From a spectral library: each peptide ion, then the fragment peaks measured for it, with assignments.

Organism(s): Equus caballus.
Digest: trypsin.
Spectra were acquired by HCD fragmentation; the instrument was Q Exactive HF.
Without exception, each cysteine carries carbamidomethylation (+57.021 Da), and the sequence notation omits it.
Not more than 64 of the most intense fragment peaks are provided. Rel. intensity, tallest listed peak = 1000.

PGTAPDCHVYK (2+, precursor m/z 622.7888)
#1 130.086/57 y1-17
#2 136.076/69 Y immonium
#3 145.095/62
#4 147.113/126 y1
#5 155.081/427 b2
#6 156.082/59
#7 173.092/71 TA internal
#8 175.107/54
#9 212.103/113 GTA-18 internal
#10 228.133/50 a3
#11 228.175/81
#12 230.113/38 GTA internal
#13 238.118/179 b3-18
#14 255.145/41
#15 256.129/449 b3
#16 272.124/34
#17 281.161/117
#18 283.140/106
#19 289.151/75
#20 299.171/124 a4
#21 309.156/250 b4-18
#22 310.177/239 y2
#23 327.166/237 b4
#24 397.166/46 CHV internal
#25 409.246/51 y3
#26 410.243/34
#27 418.671/54 b8^2
#28 419.172/113
#29 459.708/94 y7^2
#30 460.212/225
#31 468.705/55
#32 482.182/35
#33 495.730/47
#34 510.175/92 PDCH internal
#35 537.248/64
#36 546.309/45 y4
#37 565.756/34
#38 581.247/63
#39 609.245/180 PDCHV internal
#40 610.248/189
#41 614.285/170
#42 680.278/35
#43 681.277/49
#44 682.271/34
#45 706.333/98 y5
#46 707.336/148
#47 772.310/57 PDCHVY internal
#48 773.311/104
#49 821.353/40 y6
#50 822.367/64
#51 836.333/54 b8
#52 837.338/102
#53 901.405/39
#54 908.403/37
#55 918.413/357 y7
#56 919.416/1000
#57 936.407/78
#58 989.450/59 y8
#59 990.453/219
#60 1091.500/147
#61 1099.458/37
#62 1130.507/48
#63 1147.521/35 y10
#64 1148.522/323
P(correct): 0.99

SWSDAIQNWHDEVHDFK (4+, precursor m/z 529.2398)
#1 157.061/122
#2 157.134/64
#3 159.077/34
#4 159.092/125 W immonium
#5 175.071/104
#6 175.119/78
#7 187.053/36
#8 187.087/198
#9 203.066/230
#10 204.080/351
#11 217.134/66
#12 219.150/314
#13 228.169/399
#14 232.075/423
#15 243.109/36
#16 245.129/54
#17 246.124/422 a2
#18 247.124/32
#19 253.093/33
#20 274.113/205
#21 294.182/205 y2
#22 328.094/28
#23 338.183/43
#24 341.188/234
#25 351.150/29
#26 379.143/283
#27 407.192/650
#28 409.208/62 y3
#29 414.726/72
#30 437.253/69
#31 454.234/50
#32 480.725/39
#33 513.738/79 y8^2
#34 521.250/51
#35 522.309/33
#36 546.266/57 y4
#37 569.259/62 b14^3
#38 573.228/36
#39 579.325/55
#40 584.321/76
#41 606.773/42 y9^2
#42 655.284/30 y10-17^2
#43 663.801/77 y10^2
#44 681.372/1000
#45 694.349/49
#46 710.304/38
#47 716.321/129
#48 718.824/103 y11-18^2
#49 719.318/224 y11-17^2
#50 727.827/93 y11^2
#51 728.330/107 y11^2 13C
#52 733.304/40
#53 766.856/28
#54 784.366/107 y12^2
#55 795.391/50
#56 811.388/40 y13-17^2
#57 813.377/589
#58 819.885/102 y13^2
#59 828.439/468
#60 877.905/34
#61 889.403/75 y7
#62 899.480/97
#63 1026.470/101 y8
#64 1326.593/33 y10
P(correct): 0.98